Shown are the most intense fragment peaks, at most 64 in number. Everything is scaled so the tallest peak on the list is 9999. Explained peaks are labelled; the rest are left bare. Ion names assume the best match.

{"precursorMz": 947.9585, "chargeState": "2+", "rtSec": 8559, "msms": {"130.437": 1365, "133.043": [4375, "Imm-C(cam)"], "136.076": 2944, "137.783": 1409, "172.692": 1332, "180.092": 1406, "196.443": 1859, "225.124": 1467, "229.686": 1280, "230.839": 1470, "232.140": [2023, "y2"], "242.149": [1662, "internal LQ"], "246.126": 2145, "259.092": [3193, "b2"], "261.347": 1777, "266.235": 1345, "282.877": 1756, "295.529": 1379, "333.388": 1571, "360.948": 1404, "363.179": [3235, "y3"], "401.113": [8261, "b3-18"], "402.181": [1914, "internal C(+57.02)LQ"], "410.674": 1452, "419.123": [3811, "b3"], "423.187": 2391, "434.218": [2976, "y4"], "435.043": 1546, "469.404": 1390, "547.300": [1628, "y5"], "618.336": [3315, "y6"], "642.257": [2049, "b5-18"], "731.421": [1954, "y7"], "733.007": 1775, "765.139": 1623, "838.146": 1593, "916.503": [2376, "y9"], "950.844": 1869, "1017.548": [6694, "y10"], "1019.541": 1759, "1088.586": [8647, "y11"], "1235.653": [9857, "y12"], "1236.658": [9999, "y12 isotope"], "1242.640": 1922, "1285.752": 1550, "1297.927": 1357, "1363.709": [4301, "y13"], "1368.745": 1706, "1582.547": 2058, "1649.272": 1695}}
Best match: EEC(+57.02)LQFATNALALAMGR, confident, 99%
Mods: carbamidomethylation on C3
Formula: C80H131N23O26S2
Cleavages seen: 13 of 16
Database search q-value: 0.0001
Protein match: proteasome endopeptidase complex (psmb12, A0A671XE38)
Organism: Sparus aurata
Observed mass: 1893.902 Da
Residues whose order the peaks leave open: N9-A10, G16-R17

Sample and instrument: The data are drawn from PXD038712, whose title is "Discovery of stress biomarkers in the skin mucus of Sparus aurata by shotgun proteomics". The specimen is from Sparus aurata. Sample details: material: skin mucus; treatment: hypoxia. Protein cleavage by trypsin. The mass spectrometer was Q Exactive.